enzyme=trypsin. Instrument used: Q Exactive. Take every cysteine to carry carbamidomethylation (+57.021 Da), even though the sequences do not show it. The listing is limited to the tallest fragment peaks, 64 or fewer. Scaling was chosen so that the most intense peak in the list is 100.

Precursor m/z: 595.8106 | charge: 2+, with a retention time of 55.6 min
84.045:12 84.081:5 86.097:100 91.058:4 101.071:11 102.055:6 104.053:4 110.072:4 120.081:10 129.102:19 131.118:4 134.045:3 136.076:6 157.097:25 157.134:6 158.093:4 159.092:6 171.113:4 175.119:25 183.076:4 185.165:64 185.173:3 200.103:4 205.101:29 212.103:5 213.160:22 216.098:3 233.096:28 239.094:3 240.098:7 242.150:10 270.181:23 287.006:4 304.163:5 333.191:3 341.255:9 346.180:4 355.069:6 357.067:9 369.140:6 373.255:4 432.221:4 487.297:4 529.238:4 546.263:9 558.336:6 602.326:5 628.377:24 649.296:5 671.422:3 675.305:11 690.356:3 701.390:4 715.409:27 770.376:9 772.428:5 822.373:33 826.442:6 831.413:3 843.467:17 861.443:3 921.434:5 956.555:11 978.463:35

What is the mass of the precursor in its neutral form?
Take the m/z, subtract 1.00728, multiply what remains by 2, and you get 1189.607 Da.

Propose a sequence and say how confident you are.
LVGVFENQER (99%)

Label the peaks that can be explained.
175.119 (y1) | 304.163 (y2) | 432.221 (y3) | 546.263 (y4) | 675.305 (y5) | 822.373 (y6) | 921.434 (y7) | 978.463 (y8) | 213.160 (b2) | 270.181 (b3) | 158.093 (y1-NH3) | 529.238 (y4-NH3) | 185.165 (a2) | 129.102 (internal VG-CO) | 157.097 (internal VG) | 84.045 (immonium E-H2O) | 86.097 (immonium L/I) | 101.071 (immonium Q) | 102.055 (immonium E) | 120.081 (immonium F)

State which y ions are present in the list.
y1, y2, y3, y4, y5, y6, y7 and y8.

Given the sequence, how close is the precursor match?
m/z (calc) = 595.8118; error = -2.1 ppm.

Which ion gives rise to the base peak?
The identity of the m/z 86.097 peak is immonium L/I: the immonium ion of leucine or isoleucine.